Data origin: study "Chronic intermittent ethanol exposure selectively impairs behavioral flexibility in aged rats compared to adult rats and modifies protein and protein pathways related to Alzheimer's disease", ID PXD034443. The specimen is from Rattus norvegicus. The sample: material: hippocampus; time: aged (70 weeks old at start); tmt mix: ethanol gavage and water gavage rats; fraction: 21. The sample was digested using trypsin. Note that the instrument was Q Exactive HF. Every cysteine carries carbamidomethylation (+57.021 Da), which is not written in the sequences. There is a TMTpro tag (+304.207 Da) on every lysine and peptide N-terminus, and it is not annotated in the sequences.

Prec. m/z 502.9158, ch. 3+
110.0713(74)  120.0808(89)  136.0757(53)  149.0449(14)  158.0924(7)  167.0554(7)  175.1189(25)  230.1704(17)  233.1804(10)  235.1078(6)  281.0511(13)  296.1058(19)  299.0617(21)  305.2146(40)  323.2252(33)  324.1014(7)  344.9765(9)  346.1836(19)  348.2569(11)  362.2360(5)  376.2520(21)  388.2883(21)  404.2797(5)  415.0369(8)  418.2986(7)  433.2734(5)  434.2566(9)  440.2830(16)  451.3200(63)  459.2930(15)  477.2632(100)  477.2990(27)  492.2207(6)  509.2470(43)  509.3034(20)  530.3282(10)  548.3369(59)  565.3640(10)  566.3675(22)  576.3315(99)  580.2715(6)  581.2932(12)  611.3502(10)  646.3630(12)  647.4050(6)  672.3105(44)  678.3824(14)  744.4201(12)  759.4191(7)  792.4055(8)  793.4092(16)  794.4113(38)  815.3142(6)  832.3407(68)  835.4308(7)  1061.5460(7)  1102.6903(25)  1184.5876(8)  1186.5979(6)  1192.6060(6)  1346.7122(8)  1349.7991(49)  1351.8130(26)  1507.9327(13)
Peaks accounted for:
| m/z | ion |
|---|---|
| 175.1189 | y1 |
| 346.1836 | y3 |
| 509.2470 | y4 |
| 672.3105 | y5 |
| 832.3407 | y6 |
| 362.2360 | b1 |
| 477.2632 | b2 |
| 576.3315 | b3 |
| 835.4308 | b5 |
| 158.0924 | y1-NH3 |
| 492.2207 | y4-NH3 |
| 815.3142 | y6-NH3 |
| 548.3369 | a3 |
| 136.0757 | immonium Y |
| 305.2146 | tag ion |
Top candidate: GDVVCYYGNR
Confidence: 0.99
Alternatives: -
Modifications: only the fixed ones | Chemical formula: C59[13C]7H100N16[15N]2O20S | Theoretical neutral mass: 1505.7258 Da | Precursor error: -0.1 ppm | Intensity explained: 40% | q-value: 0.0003